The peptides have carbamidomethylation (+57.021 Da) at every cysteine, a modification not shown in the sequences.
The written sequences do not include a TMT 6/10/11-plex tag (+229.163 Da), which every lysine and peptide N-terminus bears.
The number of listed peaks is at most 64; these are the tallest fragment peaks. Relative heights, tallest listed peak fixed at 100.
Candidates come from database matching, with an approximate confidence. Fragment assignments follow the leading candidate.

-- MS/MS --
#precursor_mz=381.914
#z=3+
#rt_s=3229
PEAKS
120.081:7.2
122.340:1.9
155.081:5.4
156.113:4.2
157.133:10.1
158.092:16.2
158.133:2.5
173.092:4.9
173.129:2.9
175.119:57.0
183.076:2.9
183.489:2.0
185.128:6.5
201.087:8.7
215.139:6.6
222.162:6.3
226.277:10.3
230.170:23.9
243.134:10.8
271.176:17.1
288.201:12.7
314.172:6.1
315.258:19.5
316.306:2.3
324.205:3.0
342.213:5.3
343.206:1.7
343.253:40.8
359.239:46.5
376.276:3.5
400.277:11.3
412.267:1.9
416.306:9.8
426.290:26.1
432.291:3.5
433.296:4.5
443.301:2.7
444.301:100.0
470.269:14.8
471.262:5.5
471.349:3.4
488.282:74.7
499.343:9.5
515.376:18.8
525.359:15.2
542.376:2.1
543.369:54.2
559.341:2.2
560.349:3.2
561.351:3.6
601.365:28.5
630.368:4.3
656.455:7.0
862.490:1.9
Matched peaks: [(157.133, "int(AL-CO)"), (158.092, "y1-NH3"), (173.092, "int(EA-CO)"), (175.119, "y1"), (183.076, "int(EA-H2O)"), (185.128, "int(AL)"), (201.087, "int(EA)"), (215.139, "int(LE-CO)"), (230.170, "intact tag"), (243.134, "int(LE)"), (271.176, "y2-NH3"), (288.201, "y2"), (314.172, "int(LEA)"), (315.258, "a1"), (342.213, "y3-NH3"), (343.253, "b1"), (359.239, "y3"), (416.306, "a2"), (426.290, "b2-H2O"), (444.301, "b2"), (470.269, "y4-H2O"), (488.282, "y4"), (515.376, "a3"), (525.359, "b3-H2O"), (543.369, "b3"), (601.365, "y5"), (656.455, "b4")]
Likeliest peptide: ITVLEALR
Certainty: very strong
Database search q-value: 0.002; Residues the ladder does not order: none

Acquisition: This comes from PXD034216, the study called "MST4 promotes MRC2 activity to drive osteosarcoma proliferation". The sample analysed here came from Homo sapiens. Peptides were produced with trypsin as the protease. Instrument and fragmentation method: Orbitrap Fusion, HCD.